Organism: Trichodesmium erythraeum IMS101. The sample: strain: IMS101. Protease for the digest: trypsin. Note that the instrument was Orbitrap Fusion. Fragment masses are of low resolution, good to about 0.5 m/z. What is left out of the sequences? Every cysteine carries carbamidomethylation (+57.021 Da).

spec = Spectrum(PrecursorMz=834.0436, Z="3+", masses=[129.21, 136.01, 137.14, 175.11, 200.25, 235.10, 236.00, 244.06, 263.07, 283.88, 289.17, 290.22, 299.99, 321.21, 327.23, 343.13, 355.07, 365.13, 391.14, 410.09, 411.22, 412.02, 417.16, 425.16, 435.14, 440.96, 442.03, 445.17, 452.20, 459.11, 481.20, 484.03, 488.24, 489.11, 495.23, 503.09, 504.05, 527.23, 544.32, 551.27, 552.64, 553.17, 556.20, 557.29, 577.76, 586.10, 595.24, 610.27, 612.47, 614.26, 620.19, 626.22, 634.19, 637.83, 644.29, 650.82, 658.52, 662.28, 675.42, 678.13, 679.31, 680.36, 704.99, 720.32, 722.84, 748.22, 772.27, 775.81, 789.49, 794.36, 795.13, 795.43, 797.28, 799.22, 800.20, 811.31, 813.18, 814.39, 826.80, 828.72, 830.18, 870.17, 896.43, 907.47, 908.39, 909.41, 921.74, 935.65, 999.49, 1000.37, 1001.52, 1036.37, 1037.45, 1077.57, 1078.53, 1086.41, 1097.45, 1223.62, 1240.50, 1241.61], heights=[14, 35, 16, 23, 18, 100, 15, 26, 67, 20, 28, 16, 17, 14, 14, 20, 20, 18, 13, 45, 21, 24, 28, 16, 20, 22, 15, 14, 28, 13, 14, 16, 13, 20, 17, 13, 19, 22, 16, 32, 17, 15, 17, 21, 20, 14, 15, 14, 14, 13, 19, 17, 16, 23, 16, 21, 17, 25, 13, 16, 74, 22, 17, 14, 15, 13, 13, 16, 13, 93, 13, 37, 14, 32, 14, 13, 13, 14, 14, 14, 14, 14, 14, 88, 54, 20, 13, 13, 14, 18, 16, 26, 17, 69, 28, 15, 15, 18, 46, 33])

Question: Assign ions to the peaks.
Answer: 175.11 [y1 +R]; 289.17 [y2 +N]; 452.20 [y3 +Y]; 551.27 [y4 +V]; 679.31 [y5 +Q]; 794.36 [y6 +D]; 907.47 [y7 +I]; 1077.57 [y9 +GI]; 1240.50 [y10 +Y]; 263.07 [b2 +DF]; 410.09 [b3 +F]; 1000.37 [b9]; 797.28 [b14++]; 435.14 [y3-NH3]; 662.28 [y5-NH3]; 235.10 [a2]; 772.27 [a7]; 136.01 [Imm-Y]; 680.36 [y5 M+1]; 908.39 [y7 M+1]; 1078.53 [y9 M+1]; 1241.61 [y10 M+1]

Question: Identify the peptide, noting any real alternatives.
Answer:
1. DFFMSATEAMEYGIIDQVYNR, confident, 99%

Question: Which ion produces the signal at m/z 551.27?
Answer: You are looking at y4 at m/z 551.27, which corresponds to the last 4 residues (VYNR), charge 1+.

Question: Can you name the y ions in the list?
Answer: y1, y2, y3, y4, y5, y6, y7, y9 and y10.